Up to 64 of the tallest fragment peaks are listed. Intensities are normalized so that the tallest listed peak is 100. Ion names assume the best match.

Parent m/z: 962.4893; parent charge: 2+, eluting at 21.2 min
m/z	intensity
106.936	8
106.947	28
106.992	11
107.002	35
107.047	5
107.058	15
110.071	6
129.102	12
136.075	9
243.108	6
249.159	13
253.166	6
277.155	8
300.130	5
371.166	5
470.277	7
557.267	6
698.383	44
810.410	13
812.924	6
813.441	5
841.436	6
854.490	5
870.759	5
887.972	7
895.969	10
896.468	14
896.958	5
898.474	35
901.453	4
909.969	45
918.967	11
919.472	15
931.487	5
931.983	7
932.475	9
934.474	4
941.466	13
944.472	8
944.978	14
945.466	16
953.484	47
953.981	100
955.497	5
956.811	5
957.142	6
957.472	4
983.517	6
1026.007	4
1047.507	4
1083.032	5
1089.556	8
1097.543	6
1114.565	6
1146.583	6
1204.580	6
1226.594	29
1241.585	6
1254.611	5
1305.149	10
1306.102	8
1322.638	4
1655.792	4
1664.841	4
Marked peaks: 243.108 (y_2), 300.130 (y_3), 371.166 (y_4), 557.267 (y_6), 810.410 (y_9), 1226.594 (y_12), 470.277 (b_4), 698.383 (b_6), 854.490 (b_7), 983.517 (b_8), 1114.565 (b_9), 812.924 (b_15++), 841.436 (b_16++), 909.969 (b_17++), 253.166 (b_2-NH3), 1097.543 (b_9-NH3), 1664.841 (b_16-NH3), 901.453 (b_17-NH3++), 953.484 (precursor-H2O++), 953.981 (precursor-NH3++), 110.071 (imm H)
Sequence: IRAELDREMPGVSVAGHS
P(correct): 99%
Mods: none; Elemental formula: C80H134N26O27S; Theoretical neutral mass: 1922.9632 Da; Precursor error: +0.4 ppm; Matched intensity: 46%; Cleavages seen: 10 of 17; Taxon: Akkermansia muciniphila

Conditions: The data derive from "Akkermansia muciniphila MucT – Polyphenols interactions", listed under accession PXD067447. Species of origin: Akkermansia muciniphila ATCC BAA-835. Sample details: strain: MucT (ATCC BAA-835); material: cells; medium: basal medium; treatment: vehicle control; time: 21 h. The digest was prepared with trypsin. Note that the data were acquired on Orbitrap Exploris 480 with HCD fragmentation.